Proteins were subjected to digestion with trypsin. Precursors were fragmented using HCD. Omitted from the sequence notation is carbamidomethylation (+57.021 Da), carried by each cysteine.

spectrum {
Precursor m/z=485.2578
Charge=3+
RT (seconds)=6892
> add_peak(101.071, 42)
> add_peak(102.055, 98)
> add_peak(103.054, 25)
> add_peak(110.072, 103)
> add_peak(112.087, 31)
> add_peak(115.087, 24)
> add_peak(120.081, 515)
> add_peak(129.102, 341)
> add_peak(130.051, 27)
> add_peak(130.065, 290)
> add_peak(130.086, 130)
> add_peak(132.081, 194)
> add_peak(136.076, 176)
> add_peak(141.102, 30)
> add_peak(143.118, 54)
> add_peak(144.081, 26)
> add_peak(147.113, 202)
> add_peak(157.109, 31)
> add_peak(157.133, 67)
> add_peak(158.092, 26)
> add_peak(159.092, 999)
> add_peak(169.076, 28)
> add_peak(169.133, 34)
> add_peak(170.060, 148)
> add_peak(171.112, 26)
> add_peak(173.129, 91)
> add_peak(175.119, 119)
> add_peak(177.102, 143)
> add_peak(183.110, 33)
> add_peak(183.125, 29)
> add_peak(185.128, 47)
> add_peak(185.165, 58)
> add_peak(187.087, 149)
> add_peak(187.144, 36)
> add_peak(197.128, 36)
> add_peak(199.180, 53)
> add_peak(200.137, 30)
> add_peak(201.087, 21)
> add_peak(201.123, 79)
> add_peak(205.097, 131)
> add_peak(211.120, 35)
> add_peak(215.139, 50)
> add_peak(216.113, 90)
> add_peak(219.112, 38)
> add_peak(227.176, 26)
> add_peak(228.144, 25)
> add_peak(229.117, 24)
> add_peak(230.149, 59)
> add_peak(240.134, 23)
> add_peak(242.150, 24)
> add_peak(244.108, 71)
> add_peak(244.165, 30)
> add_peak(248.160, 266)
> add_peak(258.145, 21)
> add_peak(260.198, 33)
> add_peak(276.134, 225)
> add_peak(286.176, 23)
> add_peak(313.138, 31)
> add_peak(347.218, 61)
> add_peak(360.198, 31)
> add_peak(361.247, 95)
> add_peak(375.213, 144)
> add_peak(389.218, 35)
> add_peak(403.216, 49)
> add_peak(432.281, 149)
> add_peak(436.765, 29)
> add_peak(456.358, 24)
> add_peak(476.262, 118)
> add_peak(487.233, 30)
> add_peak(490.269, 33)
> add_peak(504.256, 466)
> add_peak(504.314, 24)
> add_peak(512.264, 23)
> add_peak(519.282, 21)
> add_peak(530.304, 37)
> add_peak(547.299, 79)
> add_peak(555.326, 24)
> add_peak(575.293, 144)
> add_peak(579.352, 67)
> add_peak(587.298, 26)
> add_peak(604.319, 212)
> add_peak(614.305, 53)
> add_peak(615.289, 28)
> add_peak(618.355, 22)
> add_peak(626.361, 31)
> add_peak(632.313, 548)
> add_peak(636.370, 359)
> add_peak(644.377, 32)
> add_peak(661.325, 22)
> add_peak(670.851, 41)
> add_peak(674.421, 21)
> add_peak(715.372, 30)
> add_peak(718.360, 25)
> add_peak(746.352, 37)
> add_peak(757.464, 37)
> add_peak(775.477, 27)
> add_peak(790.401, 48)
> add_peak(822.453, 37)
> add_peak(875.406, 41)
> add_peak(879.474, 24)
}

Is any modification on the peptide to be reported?
No modifications to list.

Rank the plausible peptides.
RAFEAGWGFALTK
Est. probability: 0.99
Runners-up: none found

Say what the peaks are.
m/z 102.055: Imm-E
m/z 112.087: Imm-R-NH3
m/z 120.081: Imm-F
m/z 129.102: y(1)-H2O
m/z 130.086: y(1)-NH3
m/z 147.113: y(1)
m/z 157.133: int. AL-CO
m/z 159.092: Imm-W
m/z 177.102: int. GF-CO
m/z 185.128: int. AL
m/z 187.144: int. LT-CO
m/z 197.128: int. LT-H2O
m/z 201.087: int. EA
m/z 205.097: int. GF
m/z 211.120: b(2)-NH3
m/z 215.139: int. LT
m/z 216.113: int. GW-CO
m/z 219.112: int. AF
m/z 228.144: b(2)
m/z 230.149: y(2)-H2O
m/z 244.108: int. GW
m/z 248.160: y(2)
m/z 276.134: int. GFA
m/z 286.176: int. ALT
m/z 347.218: a(3)
m/z 361.247: y(3)
m/z 375.213: b(3)
m/z 389.218: int. GFAL
m/z 403.216: y(7)-NH3^2
m/z 432.281: y(4)
m/z 476.262: a(4)
m/z 487.233: b(4)-NH3
m/z 504.256: b(4)
m/z 547.299: a(5)
m/z 575.293: b(5)
m/z 579.352: y(5)
m/z 604.319: a(6)
m/z 614.305: b(6)-H2O
m/z 615.289: b(6)-NH3
m/z 618.355: y(6)-H2O
m/z 632.313: b(6)
m/z 636.370: y(6)
m/z 822.453: y(7)
m/z 875.406: b(8)
m/z 879.474: y(8)

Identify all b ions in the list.
b2, b3, b4, b5, b6 and b8.

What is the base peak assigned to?
The ion observed at m/z 159.092 is Imm-W. It represents the immonium ion of tryptophan.

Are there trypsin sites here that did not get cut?
1, on the C-terminal side of R1.